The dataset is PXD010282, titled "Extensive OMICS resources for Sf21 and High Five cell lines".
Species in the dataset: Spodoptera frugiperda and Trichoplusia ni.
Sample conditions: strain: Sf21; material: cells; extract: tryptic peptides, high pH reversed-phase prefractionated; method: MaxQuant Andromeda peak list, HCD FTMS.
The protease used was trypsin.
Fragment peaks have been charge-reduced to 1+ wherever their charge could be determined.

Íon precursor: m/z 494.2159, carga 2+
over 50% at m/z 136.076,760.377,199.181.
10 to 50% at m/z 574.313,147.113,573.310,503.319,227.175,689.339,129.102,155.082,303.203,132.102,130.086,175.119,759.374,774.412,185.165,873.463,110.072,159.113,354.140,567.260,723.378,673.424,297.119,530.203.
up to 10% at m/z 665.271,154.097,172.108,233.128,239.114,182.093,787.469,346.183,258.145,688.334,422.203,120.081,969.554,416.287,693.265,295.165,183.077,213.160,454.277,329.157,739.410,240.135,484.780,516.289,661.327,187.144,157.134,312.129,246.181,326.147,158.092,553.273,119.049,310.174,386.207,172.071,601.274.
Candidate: THSM[+15.9949]GYYL - tentative, 50%; else THSM[+15.9949]GYYI - tentative, 50%
Observed mass: 986.417 Da
Ion assignments, assuming the first:
y_1	132.102
y_2	295.165
b_2	239.114
b_3	326.147
b_5	530.203
b_6	693.265
a_6	665.271
immonium H	110.072
immonium Y	136.076